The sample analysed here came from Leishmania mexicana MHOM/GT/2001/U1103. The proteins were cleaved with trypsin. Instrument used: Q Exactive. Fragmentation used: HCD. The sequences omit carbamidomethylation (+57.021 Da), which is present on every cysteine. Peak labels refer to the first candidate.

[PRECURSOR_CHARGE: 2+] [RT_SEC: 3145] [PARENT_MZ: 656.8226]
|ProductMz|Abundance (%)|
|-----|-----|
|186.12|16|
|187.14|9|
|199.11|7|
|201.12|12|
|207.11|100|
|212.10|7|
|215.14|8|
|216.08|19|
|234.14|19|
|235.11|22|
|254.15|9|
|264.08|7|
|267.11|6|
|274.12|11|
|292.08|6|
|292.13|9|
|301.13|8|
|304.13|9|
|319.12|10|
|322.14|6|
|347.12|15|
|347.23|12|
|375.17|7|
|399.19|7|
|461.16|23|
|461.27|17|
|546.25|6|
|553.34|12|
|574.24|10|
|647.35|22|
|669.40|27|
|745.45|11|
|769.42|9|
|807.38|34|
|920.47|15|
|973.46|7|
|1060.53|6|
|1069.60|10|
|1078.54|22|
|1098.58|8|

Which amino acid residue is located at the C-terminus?
Lysine (K)

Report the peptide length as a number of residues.
The peptide is 11 residues long.

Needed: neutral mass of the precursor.
With 1.00728 as the proton mass, (m/z − 1.00728) × 2 = 1311.631 Da.

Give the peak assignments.
m/z 234.14: y2 +SK
m/z 347.23: y3 +L
m/z 461.27: y4 +N
m/z 647.35: y5 +W
m/z 807.38: y6 +C
m/z 920.47: y7 +L
m/z 1078.54: y9 +GT
m/z 235.11: b2 +AY
m/z 292.13: b3 +G
m/z 1060.53: y9-H2O
m/z 274.12: b3-H2O
m/z 375.17: b4-H2O
m/z 207.11: a2
m/z 187.14: TL-CO internal
m/z 201.12: LS internal
m/z 215.14: TL internal
m/z 301.13: WN internal
m/z 304.13: YGT-H2O internal
m/z 319.12: CW-CO internal
m/z 322.14: YGT internal
m/z 347.12: CW internal
m/z 461.16: CWN internal
m/z 574.24: LCWN internal

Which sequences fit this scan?
AYGTLCWNLSK
ID confidence: 99%
Next best: none

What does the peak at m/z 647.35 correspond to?
The signal at m/z 647.35 corresponds to y5, namely the last 5 residues (WNLSK), charge 1+.

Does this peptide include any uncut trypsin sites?
There are none.

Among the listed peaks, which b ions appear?
b2 and b3.